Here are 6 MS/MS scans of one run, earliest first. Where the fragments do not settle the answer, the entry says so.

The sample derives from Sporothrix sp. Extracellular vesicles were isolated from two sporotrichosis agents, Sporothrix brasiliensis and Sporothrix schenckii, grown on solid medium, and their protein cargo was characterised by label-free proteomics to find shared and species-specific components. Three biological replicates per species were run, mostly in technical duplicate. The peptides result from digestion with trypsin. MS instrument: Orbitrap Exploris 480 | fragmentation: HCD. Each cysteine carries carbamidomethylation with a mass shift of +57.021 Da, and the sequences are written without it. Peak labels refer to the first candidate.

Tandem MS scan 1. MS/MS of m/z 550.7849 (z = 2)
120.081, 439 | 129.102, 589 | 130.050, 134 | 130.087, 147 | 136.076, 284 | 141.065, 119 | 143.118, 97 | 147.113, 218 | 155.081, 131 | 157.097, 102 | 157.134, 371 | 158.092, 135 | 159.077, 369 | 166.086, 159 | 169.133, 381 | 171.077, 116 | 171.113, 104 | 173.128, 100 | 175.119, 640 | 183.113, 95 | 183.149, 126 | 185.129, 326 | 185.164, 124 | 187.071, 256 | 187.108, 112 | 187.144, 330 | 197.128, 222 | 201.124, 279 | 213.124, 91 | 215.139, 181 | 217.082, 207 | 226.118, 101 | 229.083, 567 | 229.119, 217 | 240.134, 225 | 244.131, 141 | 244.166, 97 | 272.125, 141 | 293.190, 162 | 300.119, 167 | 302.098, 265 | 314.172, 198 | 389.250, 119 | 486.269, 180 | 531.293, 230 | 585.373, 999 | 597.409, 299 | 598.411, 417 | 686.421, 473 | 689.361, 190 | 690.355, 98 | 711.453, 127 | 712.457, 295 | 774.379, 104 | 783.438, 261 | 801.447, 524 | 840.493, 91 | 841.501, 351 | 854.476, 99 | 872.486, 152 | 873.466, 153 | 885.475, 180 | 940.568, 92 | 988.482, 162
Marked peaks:
  175.119 y1 +R
  389.250 y3 +TL
  585.373 y5 +PV
  293.190 y5^2
  686.421 y6 +T
  801.447 y7 +D
  872.486 y8 +A
  229.083 b2 +[Acetyl]-AD
  300.119 b3 +A
  158.092 y1-NH3
  783.438 y7-H2O
  854.476 y8-H2O
  272.125 a3
  302.098 int. DAD
ID: [Acetyl]-ADADTPVTLR (confident, 99%)

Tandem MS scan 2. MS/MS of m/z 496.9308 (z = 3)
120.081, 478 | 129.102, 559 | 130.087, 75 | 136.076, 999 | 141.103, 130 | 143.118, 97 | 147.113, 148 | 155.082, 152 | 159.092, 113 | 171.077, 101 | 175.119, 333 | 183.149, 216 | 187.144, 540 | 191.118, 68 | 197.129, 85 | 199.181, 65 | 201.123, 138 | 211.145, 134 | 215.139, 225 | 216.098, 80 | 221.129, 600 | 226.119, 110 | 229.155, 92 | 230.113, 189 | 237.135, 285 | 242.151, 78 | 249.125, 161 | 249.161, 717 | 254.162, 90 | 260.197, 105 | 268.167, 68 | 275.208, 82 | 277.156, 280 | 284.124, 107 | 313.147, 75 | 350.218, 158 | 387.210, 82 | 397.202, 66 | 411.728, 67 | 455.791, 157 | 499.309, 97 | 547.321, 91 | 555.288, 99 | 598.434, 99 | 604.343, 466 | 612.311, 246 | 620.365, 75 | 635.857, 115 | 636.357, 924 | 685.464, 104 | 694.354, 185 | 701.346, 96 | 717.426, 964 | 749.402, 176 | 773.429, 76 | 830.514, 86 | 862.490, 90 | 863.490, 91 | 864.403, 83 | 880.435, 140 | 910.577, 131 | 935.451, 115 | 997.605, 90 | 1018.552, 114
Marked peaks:
  175.119 y1 +R
  701.346 y5
  864.403 y6 +Y
  935.451 y7 +A
  120.081 F immonium
  136.076 Y immonium
ID: QAIGAIAYNQFHR (possible, 60%)

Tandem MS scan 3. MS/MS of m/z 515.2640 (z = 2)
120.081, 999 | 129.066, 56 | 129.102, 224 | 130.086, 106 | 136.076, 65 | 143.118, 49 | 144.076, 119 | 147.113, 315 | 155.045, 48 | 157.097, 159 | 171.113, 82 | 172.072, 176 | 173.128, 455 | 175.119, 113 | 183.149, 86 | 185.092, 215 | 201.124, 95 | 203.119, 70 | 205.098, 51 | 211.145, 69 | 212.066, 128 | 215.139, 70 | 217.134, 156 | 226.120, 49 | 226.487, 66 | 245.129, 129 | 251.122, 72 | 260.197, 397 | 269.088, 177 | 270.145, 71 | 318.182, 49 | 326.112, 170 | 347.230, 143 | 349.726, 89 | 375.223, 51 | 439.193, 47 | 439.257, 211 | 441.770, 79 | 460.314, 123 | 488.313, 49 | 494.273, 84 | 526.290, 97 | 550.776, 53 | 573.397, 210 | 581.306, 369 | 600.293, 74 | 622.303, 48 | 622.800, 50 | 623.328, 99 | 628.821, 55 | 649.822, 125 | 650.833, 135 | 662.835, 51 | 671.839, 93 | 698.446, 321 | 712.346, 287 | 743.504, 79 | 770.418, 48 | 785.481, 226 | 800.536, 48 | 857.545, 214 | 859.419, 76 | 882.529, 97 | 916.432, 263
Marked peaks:
  175.119 y1 +R
  494.273 y4 +AFT
  581.306 y5 +S
  712.346 y6 +M
  859.419 y7 +F
  916.432 y8 +G
  171.113 b2 +LG
  318.182 b3 +F
  143.118 a2
  120.081 F immonium
ID: LGFMSAFTR (confident, 99%)
Likely also present: FPSPLLDIK [z=2] - y1 147.113, b2 245.129, y2 260.197, y3 375.223, y6 698.446, y7 785.481, y8 882.529

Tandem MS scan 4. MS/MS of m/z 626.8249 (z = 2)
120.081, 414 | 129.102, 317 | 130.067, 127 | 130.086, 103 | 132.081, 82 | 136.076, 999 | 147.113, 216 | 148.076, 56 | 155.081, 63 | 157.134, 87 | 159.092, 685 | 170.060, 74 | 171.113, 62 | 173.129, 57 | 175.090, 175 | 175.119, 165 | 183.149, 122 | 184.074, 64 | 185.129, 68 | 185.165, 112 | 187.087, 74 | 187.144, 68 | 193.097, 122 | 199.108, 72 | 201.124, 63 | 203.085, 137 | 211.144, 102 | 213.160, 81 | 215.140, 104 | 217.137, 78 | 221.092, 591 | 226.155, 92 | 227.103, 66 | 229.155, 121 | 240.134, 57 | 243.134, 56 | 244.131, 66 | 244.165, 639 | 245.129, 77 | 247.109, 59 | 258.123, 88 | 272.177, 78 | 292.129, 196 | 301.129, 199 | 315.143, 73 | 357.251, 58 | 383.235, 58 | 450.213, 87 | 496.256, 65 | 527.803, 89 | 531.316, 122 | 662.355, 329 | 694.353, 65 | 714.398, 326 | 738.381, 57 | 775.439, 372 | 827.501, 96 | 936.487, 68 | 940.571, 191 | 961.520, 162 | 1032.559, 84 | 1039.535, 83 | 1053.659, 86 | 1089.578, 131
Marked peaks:
  147.113 y1 +K
  244.165 y2 +P
  357.251 y3 +L
  531.316 y5 +SS
  662.355 y6 +M
  775.439 y7 +L
  961.520 y8 +W
  1032.559 y9 +A
  1089.578 y10 +G
  221.092 b2 +YG
  292.129 b3 +A
  129.102 y1-H2O
  130.086 y1-NH3
  226.155 y2-H2O
  203.085 b2-H2O
  193.097 a2
  173.129 int. SL-CO
  183.149 int. LP-CO
  201.124 int. SL
  211.144 int. LP
  258.123 int. AW
  315.143 int. GAW
  136.076 Y immonium
  159.092 W immonium
ID: YGAWLMSSLPK (confident, 99%)

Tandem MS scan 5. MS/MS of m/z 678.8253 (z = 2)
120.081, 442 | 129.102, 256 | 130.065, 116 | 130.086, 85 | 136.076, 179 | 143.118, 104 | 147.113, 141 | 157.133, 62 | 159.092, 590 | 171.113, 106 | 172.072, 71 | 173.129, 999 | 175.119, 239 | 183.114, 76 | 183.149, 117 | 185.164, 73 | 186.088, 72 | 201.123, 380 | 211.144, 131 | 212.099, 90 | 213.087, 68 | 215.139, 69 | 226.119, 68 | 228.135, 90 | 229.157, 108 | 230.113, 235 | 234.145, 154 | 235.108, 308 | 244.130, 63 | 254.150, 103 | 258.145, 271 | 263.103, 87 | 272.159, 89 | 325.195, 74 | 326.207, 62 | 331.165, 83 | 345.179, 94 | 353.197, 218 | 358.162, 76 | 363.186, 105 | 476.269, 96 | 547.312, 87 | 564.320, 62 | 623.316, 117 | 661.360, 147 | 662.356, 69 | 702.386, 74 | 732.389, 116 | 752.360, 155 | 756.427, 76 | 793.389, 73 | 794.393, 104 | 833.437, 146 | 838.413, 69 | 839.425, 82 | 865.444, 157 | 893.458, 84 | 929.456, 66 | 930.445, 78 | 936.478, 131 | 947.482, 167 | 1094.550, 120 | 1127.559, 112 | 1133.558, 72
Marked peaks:
  175.119 y1 +R
  623.316 y5
  752.360 y6 +E
  865.444 y7 +L
  936.478 y8 +A
  1094.550 y10 +GT
  263.103 b2 +DF
  235.108 a2
  120.081 F immonium
ID: DFGTALEFVSDR (confident, 99%)

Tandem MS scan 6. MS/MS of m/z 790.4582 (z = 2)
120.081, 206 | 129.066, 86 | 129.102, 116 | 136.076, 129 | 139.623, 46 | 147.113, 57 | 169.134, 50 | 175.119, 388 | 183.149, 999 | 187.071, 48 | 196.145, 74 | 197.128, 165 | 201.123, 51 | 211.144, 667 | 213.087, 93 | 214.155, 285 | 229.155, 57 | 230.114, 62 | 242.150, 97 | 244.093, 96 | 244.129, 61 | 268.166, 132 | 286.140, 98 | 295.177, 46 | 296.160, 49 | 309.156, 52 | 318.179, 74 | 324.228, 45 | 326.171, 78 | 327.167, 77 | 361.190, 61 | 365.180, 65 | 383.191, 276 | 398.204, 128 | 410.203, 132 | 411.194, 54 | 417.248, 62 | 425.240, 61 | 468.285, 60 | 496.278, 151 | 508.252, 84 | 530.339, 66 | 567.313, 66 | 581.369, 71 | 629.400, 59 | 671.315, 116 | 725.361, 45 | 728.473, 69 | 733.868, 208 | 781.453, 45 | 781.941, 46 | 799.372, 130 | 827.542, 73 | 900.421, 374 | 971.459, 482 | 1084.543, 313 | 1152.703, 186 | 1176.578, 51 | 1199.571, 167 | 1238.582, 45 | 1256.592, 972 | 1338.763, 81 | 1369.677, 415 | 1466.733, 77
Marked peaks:
  147.113 y1 +K
  318.179 y3 +GN
  417.248 y4 +V
  530.339 y5 +L
  629.400 y6 +V
  728.473 y7 +V
  827.542 y8 +V
  1152.703 y11 +PDI
  1338.763 y13 +AD
  242.150 b2 +QI
  129.102 y1-H2O
  244.129 y2-NH3
  295.177 b3-H2O
  296.160 b3-NH3
  410.203 b4-H2O
  411.194 b4-NH3
  214.155 a2
  781.453 precursor-H2O^2
  781.941 precursor-NH3^2
ID: QIADPDIVVVLVGNK (confident, 99%)